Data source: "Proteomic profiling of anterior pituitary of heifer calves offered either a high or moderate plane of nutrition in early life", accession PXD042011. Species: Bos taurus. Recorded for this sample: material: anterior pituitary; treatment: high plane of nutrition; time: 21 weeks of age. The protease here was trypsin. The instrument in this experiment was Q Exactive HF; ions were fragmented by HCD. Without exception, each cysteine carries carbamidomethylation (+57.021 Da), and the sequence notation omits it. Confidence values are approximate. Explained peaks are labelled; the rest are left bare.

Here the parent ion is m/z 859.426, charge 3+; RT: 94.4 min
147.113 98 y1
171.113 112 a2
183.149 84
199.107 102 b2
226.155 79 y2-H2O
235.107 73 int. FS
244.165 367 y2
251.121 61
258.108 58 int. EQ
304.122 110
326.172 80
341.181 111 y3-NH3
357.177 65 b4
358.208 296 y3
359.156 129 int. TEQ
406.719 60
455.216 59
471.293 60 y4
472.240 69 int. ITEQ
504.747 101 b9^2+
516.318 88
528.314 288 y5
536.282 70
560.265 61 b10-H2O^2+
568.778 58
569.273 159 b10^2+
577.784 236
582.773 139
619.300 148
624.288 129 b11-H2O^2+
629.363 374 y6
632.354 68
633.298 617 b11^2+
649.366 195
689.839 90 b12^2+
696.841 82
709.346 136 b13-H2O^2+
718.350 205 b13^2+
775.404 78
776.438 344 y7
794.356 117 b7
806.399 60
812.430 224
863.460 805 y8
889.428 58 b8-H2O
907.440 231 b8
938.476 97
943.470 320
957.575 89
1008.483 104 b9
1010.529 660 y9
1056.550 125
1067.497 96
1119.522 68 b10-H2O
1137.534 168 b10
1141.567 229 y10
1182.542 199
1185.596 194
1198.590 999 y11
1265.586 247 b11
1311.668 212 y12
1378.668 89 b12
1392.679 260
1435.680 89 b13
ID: TPGTWNHITEQIGMFSFTGLNPK
Probability: 99%
Chemical formula: C117H174N30O34S; Theoretical neutral mass: 2575.2529 Da; From protein: Aspartate aminotransferase, cytoplasmic (GOT1, P33097); Protein's organism: Bos taurus; Measured neutral mass: 2575.256 Da; Order not shown by the fragments: T1-P2, G3-T4, W5-H7
Probably co-isolated: HGLEVIYMIEPIDEYCVQQLK, charge 3, m/z 859.76; its peaks: b5 536.282, b6 649.366, b7 812.430, y7 938.476, b8 943.470, b9 1056.550, y9 1182.542, b10 1185.596, y11 1392.679